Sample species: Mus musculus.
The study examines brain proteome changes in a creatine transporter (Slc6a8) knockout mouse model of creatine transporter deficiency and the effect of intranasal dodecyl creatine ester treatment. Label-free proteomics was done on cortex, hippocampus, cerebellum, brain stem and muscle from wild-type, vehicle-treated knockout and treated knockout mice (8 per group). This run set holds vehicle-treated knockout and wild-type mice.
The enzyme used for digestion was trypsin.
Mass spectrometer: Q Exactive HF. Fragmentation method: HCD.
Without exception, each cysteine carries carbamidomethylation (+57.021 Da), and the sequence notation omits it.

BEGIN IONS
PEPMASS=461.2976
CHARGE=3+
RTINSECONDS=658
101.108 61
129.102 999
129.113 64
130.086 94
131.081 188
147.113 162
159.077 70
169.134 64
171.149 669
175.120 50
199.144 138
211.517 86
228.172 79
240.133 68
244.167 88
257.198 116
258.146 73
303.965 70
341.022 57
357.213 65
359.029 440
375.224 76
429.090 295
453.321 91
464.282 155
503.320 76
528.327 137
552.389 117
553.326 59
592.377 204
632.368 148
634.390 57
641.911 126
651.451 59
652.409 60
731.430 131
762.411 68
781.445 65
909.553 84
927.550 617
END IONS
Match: VVKKPVVEKVEK
Certainty: 99%
Modified residues: none; Intensity explained: 71%; Bond coverage: 10 of 11; Source protein: Titin (Ttn, A2ASS6); Position in protein: 10066-10077; Measured neutral mass: 1380.871 Da
Annotated peaks:
101.108 → imm K
129.102 → y1-H2O
130.086 → y1-NH3
147.113 → y1
171.149 → a2
199.144 → b2
228.172 → b4²⁺
257.198 → internal KK
258.146 → y2-H2O
357.213 → y3-H2O
375.224 → y3
453.321 → internal VKKP
464.282 → y8²⁺
503.320 → y4
528.327 → y9²⁺
552.389 → b5
592.377 → y10²⁺
632.368 → y5
641.911 → y11²⁺
651.451 → b6
731.430 → y6
909.553 → y8-H2O
927.550 → y8